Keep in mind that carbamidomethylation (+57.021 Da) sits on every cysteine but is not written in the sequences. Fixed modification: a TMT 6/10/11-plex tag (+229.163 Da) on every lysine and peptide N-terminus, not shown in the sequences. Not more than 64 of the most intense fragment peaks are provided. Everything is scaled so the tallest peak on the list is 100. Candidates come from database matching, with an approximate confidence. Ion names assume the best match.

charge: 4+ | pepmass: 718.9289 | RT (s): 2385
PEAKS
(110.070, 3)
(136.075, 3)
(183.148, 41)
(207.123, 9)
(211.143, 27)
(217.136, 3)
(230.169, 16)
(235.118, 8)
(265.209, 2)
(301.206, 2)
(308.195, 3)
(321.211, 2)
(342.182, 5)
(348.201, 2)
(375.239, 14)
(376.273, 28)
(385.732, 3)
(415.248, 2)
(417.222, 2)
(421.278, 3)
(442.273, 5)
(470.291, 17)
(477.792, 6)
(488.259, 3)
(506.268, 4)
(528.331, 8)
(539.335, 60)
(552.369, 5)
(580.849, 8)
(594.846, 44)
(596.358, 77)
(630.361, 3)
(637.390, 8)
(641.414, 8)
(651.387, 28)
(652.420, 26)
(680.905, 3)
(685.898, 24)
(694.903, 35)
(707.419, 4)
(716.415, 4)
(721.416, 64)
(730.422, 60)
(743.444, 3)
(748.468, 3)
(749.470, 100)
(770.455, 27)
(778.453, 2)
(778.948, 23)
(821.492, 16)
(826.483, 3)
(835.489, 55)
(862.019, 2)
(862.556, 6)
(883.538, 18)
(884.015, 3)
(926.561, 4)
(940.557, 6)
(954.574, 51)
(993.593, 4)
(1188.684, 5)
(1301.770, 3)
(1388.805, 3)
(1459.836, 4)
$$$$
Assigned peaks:
mz,ion
110.070,immonium H
136.075,immonium Y
183.148,int(PL-28)
207.123,int(PH-28)
211.143,int(PL)
230.169,intact tag
235.118,int(PH)
301.206,b1
308.195,int(PLP)
342.182,int(PIM)
348.201,int(PHL)
375.239,y4(2+)
376.273,y1
415.248,b2
421.278,int(PLPI)
506.268,int(PHLSA)
528.331,b3
539.335,y2
594.846,b9(2+)
641.414,b4
651.387,b10(2+)
652.420,y3
685.898,b11-18(2+)
694.903,b11(2+)
721.416,b12-18(2+)
730.422,b12(2+)
749.470,y4
770.455,b5
778.948,b13(2+)
826.483,b14-18(2+)
835.489,b14(2+)
862.556,y5
883.538,b6
884.015,b15(2+)
940.557,b16(2+)
954.574,b7
993.593,y6
1188.684,b9
1301.770,b10
1388.805,b11
1459.836,b12
Candidates:
  ANLLEIAPHLSAPLPIMLPLYK (99%)
Calculated mass: 2871.7066 Da
Precursor error: -7.0 ppm
Intensity explained: 82%
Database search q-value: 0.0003
Residues whose order the peaks leave open: P8-H9

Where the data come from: Protease for the digest: trypsin. Fragmentation by HCD.